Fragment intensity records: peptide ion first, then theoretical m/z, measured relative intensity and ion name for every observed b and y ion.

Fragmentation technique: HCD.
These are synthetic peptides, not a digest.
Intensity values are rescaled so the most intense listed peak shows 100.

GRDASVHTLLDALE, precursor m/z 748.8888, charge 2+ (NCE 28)
```
618.820 | 100 b12 2+
583.302 | 72 b11 2+
675.362 | 32 b13 2+
469.246 | 17 b9 2+
412.704 | 16 b8 2+
525.788 | 15 b10 2+
723.353 | 9 b7
586.294 | 7 b6
937.485 | 6 b9
261.145 | 5 y2
148.060 | 5 y1
824.401 | 5 b8
911.483 | 4 y8
1050.569 | 3 b10
1165.596 | 3 b11
1236.633 | 3 b12
362.180 | 2 b7 2+
560.293 | 2 y5
673.377 | 2 y6
487.226 | 1 b5
774.424 | 1 y7
332.182 | 1 y3
329.157 | 1 b3
400.194 | 1 b4
1349.717 | 1 b13
```

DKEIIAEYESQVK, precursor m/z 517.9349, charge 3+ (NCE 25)
```
753.378 | 100 y6
590.314 | 76 y5
590.316 | 76 y10 2+
461.272 | 60 y4
599.340 | 57 b5
799.420 | 52 b7
486.256 | 50 b4
670.377 | 48 b6
882.420 | 35 y7
377.193 | 32 y6 2+
953.457 | 27 y8
147.113 | 13 y1
246.181 | 9 y2
335.692 | 8 b6 2+
962.483 | 6 b8
477.232 | 4 y8 2+
300.174 | 4 b5 2+
373.172 | 4 b3
400.213 | 3 b7 2+
374.240 | 3 y3
```

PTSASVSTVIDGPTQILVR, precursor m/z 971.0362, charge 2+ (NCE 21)
```
1111.647 | 100 y10
883.536 | 95 y8
998.563 | 69 y9
1398.795 | 61 y13
1058.536 | 56 b11
830.425 | 42 b9
543.277 | 38 b6
943.509 | 38 b10
1210.715 | 33 y11
175.119 | 30 y1
1311.763 | 23 y12
826.515 | 21 y7
387.271 | 20 y3
357.177 | 20 b4
630.309 | 16 b7
444.209 | 15 b5
731.357 | 14 b8
274.187 | 11 y2
1584.896 | 10 y15
500.355 | 9 y4
1115.558 | 8 b12
1497.864 | 8 y14
1554.801 | 5 b16
199.108 | 5 b2
286.140 | 5 b3
628.414 | 4 y5
1766.953 | 3 b18
871.986 | 3 y17 2+
```

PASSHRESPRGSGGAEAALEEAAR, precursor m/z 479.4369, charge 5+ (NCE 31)
```
782.367 | 100 b16 2+
575.278 | 72 y5
521.913 | 64 b16 3+
817.885 | 58 b17 2+
446.236 | 53 y4
717.845 | 35 b15 2+
545.593 | 31 b17 3+
317.193 | 28 y3
853.404 | 25 b18 2+
478.899 | 23 b15 3+
688.362 | 20 y6
175.119 | 11 y1
246.156 | 11 y2
682.327 | 10 b14 2+
759.400 | 5 y7
344.685 | 5 y6 2+
169.097 | 4 b2
455.220 | 4 b14 3+
569.272 | 3 b18 3+
909.946 | 2 b19 2+
288.143 | 1 y5 2+
830.437 | 1 y8
553.279 | 1 b10 2+
```

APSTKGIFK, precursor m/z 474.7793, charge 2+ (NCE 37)
```
780.461 | 100 y7
439.261 | 86 y8 2+
147.113 | 46 y1
464.287 | 43 y4
294.181 | 39 y2
693.429 | 33 y6
169.097 | 27 b2
592.382 | 21 y5
877.514 | 14 y8
390.734 | 11 y7 2+
407.265 | 6 y3
655.377 | 5 b7
542.293 | 5 b6
256.129 | 3 b3
347.218 | 3 y6 2+
485.272 | 3 b5
802.446 | 2 b8
296.694 | 1 y5 2+
```

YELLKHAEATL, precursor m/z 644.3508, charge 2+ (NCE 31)
```
293.113 | 100 b2
233.150 | 43 y2
528.280 | 29 b9 2+
406.197 | 28 b3
995.588 | 21 y9
984.515 | 19 b8
498.298 | 19 y9 2+
578.803 | 17 b10 2+
882.504 | 16 y8
769.420 | 16 y7
132.102 | 14 y1
1055.552 | 14 b9
492.761 | 10 b8 2+
641.325 | 10 y6
428.240 | 9 b7 2+
```

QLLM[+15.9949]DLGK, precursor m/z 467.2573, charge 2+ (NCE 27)
```
692.365 | 100 y6
579.281 | 91 y5
346.686 | 75 y6 2+
432.245 | 64 y4
204.134 | 58 y2
317.218 | 57 y3
147.113 | 18 y1
242.150 | 14 b2
805.449 | 11 y7
787.402 | 5 b7
403.228 | 5 y7 2+
355.234 | 4 b3
290.144 | 2 y5 2+
617.296 | 2 b5
502.269 | 1 b4
```

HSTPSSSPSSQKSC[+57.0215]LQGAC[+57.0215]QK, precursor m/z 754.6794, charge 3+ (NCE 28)
```
968.946 | 100 y18 2+
1019.470 | 65 y19 2+
225.098 | 47 b2
1062.986 | 41 y20 2+
1051.466 | 35 y9
684.295 | 20 b7
789.872 | 19 y14 2+
563.261 | 16 y5
326.146 | 16 b3
691.319 | 15 y6
423.199 | 14 b4
804.403 | 14 y7
876.904 | 13 y16 2+
```

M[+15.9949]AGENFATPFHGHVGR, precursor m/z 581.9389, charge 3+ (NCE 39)
```
906.469 | 100 y8
525.289 | 85 y5
331.678 | 51 y6 2+
662.348 | 51 y6
453.738 | 41 y8 2+
219.080 | 38 b2
809.417 | 25 y7
175.119 | 25 y1
468.268 | 21 y4
1007.517 | 19 y9
1078.554 | 18 y10
232.140 | 16 y2
331.209 | 15 y3
405.212 | 11 y7 2+
504.262 | 11 y9 2+
276.101 | 8 b3
763.368 | 6 y14 2+
613.315 | 5 y11 2+
539.781 | 4 y10 2+
666.255 | 4 b6
1225.623 | 3 y11
405.144 | 3 b4
263.148 | 3 y5 2+
670.336 | 2 y12 2+
234.638 | 2 y4 2+
```

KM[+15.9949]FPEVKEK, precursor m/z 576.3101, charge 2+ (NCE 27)
```
876.465 | 100 b7
876.483 | 100 y7
1023.518 | 78 y8
729.414 | 54 y6
512.263 | 49 y8 2+
1005.507 | 22 b8
649.301 | 20 b5
147.113 | 18 y1
276.155 | 15 y2
503.257 | 13 b8 2+
503.319 | 13 y4
423.206 | 13 b3
```

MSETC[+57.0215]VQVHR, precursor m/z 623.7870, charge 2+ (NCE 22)
```
558.267 | 100 y9 2+
899.452 | 80 y7
514.751 | 68 y8 2+
312.178 | 68 y2
638.373 | 55 y5
539.305 | 55 y4
798.404 | 51 y6
175.119 | 42 y1
1072.455 | 37 b9
411.246 | 36 y3
1028.494 | 34 y8
450.229 | 30 y7 2+
1115.526 | 20 y9
348.122 | 19 b3
219.080 | 19 b2
935.396 | 18 b8
836.328 | 12 b7
```

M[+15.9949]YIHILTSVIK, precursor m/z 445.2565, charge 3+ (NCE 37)
```
147.113 | 100 y1
260.197 | 89 y2
547.345 | 51 y5
660.429 | 39 y6
424.190 | 35 b3
446.297 | 31 y4
561.249 | 21 b4
773.513 | 14 y7
359.265 | 14 y3
311.106 | 12 b2
455.790 | 12 y8 2+
674.333 | 7 b5
787.417 | 3 b6
910.572 | 2 y8
512.332 | 2 y9 2+
```